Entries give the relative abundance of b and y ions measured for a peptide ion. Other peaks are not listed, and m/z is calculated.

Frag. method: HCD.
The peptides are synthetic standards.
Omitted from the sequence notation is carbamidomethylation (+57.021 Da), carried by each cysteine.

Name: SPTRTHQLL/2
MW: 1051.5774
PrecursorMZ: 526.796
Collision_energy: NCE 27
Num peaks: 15
132.102 3 y1
185.092 1 b2
245.186 7 y2
340.677 3 b6^2+
373.245 4 y3
404.707 100 b7^2+
442.241 2 b4
461.249 68 b8^2+
483.280 5 y8^2+
510.303 2 y4
543.289 2 b5
680.347 28 b6
767.452 1 y6
808.406 12 b7
868.500 3 y7

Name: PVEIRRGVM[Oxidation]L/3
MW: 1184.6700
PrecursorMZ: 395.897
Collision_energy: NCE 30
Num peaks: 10
132.102 14 y1
197.128 11 b2
279.137 3 y2
326.171 5 b3
374.218 6 y6^2+
430.760 17 y7^2+
454.277 8 b8^2+
495.282 42 y8^2+
527.795 8 b9^2+
544.816 100 y9^2+

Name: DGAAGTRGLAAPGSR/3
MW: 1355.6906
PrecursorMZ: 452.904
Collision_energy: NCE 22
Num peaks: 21
173.056 18 b2
208.616 16 y4^2+
244.093 25 b3
244.135 3 y5^2+
315.130 7 b4
319.172 2 y3
400.206 2 b9^2+
416.225 24 y4
435.725 5 b10^2+
471.244 2 b11^2+
487.262 5 y5
493.281 5 y10^2+
521.791 70 y11^2+
557.310 100 y12^2+
558.299 16 y6
592.828 19 y13^2+
621.339 3 y14^2+
686.322 1 b8
799.406 2 b9
870.443 2 b10
941.480 2 b11

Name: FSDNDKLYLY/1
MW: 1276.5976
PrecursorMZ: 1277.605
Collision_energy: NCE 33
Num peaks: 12
235.108 13 b2
295.165 2 y2
350.135 14 b3
458.229 3 y3
464.178 16 b4
579.205 62 b5
699.408 8 y5
707.299 29 b6
814.435 5 y6
820.384 100 b7
983.447 44 b8
1096.531 12 b9

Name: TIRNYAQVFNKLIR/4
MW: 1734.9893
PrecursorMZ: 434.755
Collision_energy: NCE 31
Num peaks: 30
175.119 58 y1
186.124 3 b3^2+
201.147 5 y3^2+
215.139 13 b2
243.145 11 b4^2+
265.195 6 y4^2+
288.203 47 y2
297.192 3 y7^3+
322.216 21 y5^2+
324.677 16 b5^2+
360.195 8 b6^2+
371.240 18 b3
395.750 66 y6^2+
401.287 74 y3
424.225 5 b7^2+
445.285 55 y7^2+
485.283 65 b4
507.960 55 y12^3+
509.314 40 y8^2+
529.382 50 y4
544.832 31 y9^2+
545.654 34 y13^3+
547.293 13 b9^2+
643.425 89 y5
648.346 74 b5
719.383 31 b6
790.493 100 y6
847.442 10 b7
889.562 23 y7
1017.620 3 y8